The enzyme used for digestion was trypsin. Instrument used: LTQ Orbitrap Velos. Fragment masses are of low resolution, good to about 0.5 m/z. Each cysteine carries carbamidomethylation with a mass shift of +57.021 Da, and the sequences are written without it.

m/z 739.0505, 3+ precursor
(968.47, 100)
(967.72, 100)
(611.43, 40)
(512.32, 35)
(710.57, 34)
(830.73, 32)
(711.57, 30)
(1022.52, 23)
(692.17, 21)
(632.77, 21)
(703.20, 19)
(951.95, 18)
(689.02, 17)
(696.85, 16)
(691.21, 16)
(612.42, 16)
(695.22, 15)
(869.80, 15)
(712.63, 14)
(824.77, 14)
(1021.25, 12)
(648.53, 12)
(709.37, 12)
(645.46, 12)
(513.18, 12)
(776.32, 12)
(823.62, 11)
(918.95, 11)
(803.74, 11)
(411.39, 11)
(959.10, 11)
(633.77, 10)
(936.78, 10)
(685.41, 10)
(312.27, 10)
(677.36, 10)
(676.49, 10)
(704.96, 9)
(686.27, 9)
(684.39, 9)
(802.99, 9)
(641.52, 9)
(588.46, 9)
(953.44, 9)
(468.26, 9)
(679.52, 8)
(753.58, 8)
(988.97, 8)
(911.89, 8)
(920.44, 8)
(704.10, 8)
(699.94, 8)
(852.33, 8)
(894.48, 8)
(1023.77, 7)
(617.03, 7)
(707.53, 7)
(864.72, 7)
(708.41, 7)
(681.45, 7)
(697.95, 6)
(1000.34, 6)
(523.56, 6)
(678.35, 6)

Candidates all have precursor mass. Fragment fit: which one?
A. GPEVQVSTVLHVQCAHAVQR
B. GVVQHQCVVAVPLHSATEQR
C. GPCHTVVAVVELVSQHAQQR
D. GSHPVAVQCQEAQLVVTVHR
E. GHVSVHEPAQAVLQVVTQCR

Answer: D

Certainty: 99%
Interpreted peaks: 967.72 y17 2+, 611.43 y5, 512.32 y4, 710.57 y6, 1022.52 y9, 632.77 b12 2+, 696.85 b13 2+, 612.42 y5 isotope, 869.80 y15 2+, 1021.25 b19 2+, 648.53 b7, 513.18 y4 isotope, 776.32 b8, 823.62 y7, 918.95 y16 2+, 411.39 y3, 312.27 y2, 802.99 b15 2+, 588.46 b11-H2O 2+, 753.58 b14 2+